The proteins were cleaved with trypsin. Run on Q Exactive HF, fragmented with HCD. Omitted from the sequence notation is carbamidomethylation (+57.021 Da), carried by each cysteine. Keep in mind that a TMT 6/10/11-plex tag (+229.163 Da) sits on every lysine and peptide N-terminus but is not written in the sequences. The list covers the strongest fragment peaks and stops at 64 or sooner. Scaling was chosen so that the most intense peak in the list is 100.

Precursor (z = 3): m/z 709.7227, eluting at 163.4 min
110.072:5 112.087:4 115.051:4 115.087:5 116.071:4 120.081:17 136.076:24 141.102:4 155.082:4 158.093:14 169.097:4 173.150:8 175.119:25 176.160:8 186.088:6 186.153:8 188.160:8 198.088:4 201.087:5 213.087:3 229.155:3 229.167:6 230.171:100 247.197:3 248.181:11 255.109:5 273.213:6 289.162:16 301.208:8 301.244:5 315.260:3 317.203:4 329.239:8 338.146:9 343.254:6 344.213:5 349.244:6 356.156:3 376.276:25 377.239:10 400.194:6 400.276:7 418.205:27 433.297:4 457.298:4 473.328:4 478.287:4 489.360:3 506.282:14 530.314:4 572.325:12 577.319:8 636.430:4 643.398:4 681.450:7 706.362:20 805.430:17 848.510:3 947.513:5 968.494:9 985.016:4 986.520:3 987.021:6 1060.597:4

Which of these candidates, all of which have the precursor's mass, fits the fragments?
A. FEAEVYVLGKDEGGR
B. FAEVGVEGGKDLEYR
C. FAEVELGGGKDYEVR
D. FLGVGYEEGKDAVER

A: FEAEVYVLGKDEGGR. Ion types: b and y; matched: 11 for A, 3 for B, 4 for C and 2 for D.

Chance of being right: 0.99
Interpreted peaks: {"imm(R-NH3)": 112.09, "imm(F)": 120.08, "imm(Y)": 136.08, "y1-NH3": 158.09, "y1": 175.12, "whole tag": 230.17, "y3": 289.16, "a1": 349.24, "b1": 377.24, "y4-H2O": 400.19, "y4": 418.21, "a2": 478.29, "b2": 506.28, "int(GKD)": 530.31, "b3": 577.32, "int(LGKD)": 643.40, "b4": 706.36, "b5": 805.43, "y7": 947.51, "b6": 968.49, "y8": 1060.60}